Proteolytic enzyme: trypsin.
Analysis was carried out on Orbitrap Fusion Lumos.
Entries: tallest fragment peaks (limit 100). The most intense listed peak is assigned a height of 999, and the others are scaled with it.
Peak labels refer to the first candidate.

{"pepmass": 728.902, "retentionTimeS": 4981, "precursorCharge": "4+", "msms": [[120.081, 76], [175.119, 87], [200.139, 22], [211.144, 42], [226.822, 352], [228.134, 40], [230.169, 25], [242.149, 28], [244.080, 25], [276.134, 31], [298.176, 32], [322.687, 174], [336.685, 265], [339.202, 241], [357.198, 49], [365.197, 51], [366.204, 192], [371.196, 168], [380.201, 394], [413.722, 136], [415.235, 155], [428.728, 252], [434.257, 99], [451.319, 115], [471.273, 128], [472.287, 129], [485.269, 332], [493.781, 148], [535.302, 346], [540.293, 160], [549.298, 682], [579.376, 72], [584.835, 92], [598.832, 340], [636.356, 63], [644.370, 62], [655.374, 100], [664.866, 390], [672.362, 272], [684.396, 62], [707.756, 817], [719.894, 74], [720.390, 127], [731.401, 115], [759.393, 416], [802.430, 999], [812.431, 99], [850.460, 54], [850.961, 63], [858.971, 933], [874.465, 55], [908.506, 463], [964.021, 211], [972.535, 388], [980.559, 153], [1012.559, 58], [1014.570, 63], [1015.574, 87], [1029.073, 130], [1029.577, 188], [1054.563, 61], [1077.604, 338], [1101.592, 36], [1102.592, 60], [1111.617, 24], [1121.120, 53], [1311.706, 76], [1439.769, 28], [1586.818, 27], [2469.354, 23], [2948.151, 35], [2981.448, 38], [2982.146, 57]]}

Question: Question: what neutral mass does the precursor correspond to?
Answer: 2911.579 Da; that is (m/z − 1.00728) times 4.

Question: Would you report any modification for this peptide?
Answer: Yes. Reportable: a TMTpro tag on the N-terminus.

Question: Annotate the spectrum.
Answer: 802.430 [y(15)++] | 858.971 [y(16)++] | 549.298 [b(7)++] | 908.506 [y(17)++] | 759.393 [b(4)+] | 380.201 [b(4)++] | 664.866 [y(13)++] | 972.535 [y(18)++] | 535.302 [b(2)+] | 598.832 [b(8)++] | 1077.604 [y(20)++] | 485.269 [b(6)++] | 672.362 [b(3)+] | 336.685 [b(3)++] | 428.728 [b(5)++] | 339.202 [internal PLQ] | 964.021 [y(18)-NH3++] | 1029.577 [y(19)++ 13C] | 371.196 [b(4)-H2O++] | 540.293 [b(7)-H2O++] | 415.235 [y(8)++] | 1029.073 [y(19)++] | 472.287 [y(4)+] | 720.390 [b(10)-NH3++] | 731.401 [a(4)+] | 655.374 [b(9)++] | 812.431 [y(8)-NH3+] | 434.257 [b(1)+] | 175.119 [y(1)+] | 120.081 [immonium F] | 1311.706 [y(13)-NH3+] | 850.961 [y(16)-NH3++ 13C] | 636.356 [y(12)++] | 644.370 [a(3)+] | 1054.563 [y(10)-NH3+] | 850.460 [y(16)-NH3++] | 1121.120 [y(21)++] | 211.144 [internal PL] | 228.134 [y(4)-NH3++] | 298.176 [internal SPL] | 276.134 [internal FQ] | 242.149 [internal LQ] | 1586.818 [y(15)-NH3+]

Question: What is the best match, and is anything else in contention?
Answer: (+304.21)-ETHSPLQVIFQGSLLESGGRPVTR - almost certain

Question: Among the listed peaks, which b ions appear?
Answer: b1, b2, b3, b4, b5, b6, b7, b8 and b9.

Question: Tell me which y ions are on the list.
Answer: y1, y4, y8, y12, y13, y15, y16, y17, y18, y19, y20 and y21.

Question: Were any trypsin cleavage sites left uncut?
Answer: The peptide contains none.

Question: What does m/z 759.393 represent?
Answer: The ion at m/z 759.393 is b(4)+, corresponding to the first 4 residues (ETHS), charge 1+.